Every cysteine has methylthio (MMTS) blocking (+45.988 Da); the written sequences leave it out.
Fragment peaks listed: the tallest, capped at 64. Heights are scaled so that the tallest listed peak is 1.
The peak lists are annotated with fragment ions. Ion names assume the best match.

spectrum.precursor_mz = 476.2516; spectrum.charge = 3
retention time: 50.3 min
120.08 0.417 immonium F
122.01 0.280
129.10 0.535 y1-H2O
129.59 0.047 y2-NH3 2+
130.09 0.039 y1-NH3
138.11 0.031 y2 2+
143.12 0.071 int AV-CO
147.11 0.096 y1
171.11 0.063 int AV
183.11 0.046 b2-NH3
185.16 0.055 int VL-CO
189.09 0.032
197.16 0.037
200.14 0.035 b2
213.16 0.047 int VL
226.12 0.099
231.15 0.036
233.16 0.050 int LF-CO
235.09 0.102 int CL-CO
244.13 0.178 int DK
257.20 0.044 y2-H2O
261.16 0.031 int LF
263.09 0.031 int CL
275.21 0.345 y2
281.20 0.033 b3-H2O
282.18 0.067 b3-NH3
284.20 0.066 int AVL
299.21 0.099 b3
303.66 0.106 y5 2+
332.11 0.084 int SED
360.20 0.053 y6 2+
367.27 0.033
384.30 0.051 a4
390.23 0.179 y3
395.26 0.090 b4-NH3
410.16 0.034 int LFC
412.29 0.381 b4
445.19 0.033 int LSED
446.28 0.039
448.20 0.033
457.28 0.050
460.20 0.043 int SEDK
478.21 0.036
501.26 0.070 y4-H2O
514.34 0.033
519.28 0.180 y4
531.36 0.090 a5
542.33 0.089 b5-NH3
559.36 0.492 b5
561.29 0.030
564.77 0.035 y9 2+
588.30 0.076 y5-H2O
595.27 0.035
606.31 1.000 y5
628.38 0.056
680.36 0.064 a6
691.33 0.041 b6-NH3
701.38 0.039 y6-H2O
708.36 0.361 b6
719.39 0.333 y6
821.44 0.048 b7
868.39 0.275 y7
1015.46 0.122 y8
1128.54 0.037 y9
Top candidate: KAVLFCLSEDKK, 99%
PTMs: only the fixed ones; Formula: C63H107N15O18S2; Matched intensity: 89%; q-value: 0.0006; Protein: Cofilin-1 (CFL1, P23528); Order not shown by the fragments: K1-A2

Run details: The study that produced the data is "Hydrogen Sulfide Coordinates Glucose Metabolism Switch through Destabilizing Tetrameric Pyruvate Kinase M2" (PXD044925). organism=Homo sapiens. Sample conditions: strain: MDA-MB-231; material: cell lysate; treatment: sodium hydrosulfide (NaHS); dose: 100 nM for 30 min; extract: anti-PKM2 immunoprecipitation. Cleavage enzyme: trypsin. Precursor fragmentation: HCD.